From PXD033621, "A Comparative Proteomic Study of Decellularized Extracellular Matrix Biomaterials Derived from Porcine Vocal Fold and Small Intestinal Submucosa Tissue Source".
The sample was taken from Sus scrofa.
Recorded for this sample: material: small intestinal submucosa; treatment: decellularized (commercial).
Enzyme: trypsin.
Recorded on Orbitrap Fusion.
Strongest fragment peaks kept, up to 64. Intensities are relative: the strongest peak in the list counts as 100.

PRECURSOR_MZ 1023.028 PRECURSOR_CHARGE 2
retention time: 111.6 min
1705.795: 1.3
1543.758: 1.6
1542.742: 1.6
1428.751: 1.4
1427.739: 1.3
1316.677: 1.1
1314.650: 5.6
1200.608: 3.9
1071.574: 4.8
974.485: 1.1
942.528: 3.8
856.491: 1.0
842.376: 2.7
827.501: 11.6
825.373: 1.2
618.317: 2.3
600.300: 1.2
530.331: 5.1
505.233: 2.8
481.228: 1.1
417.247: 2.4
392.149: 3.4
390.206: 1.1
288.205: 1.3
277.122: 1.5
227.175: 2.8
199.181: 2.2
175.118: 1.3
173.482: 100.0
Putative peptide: ILLM(+31.99)DLNEEDPTVLELR
Posterior probability: 90%
Lower-ranked matches: nothing close
Molecular formula: C88H149N21O32S
Intensity explained: 35%
Cleavages seen: 12 of 16
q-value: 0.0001
Precursor neutral mass: 2044.041 Da
Marked peaks:
  175.118 y1
  199.181 a2
  227.175 b2
  288.205 y2
  390.206 int. LLM(+31.99)
  392.149 int. LM(+31.99)D
  417.247 y3
  505.233 int. LLM(+31.99)D
  530.331 y4
  600.300 b5-18
  618.317 b5
  827.501 y7
  942.528 y8
  974.485 b8
  1071.574 y9
  1200.608 y10
  1314.650 y11
  1427.739 y12
  1428.751 y12 iso1
  1705.795 y14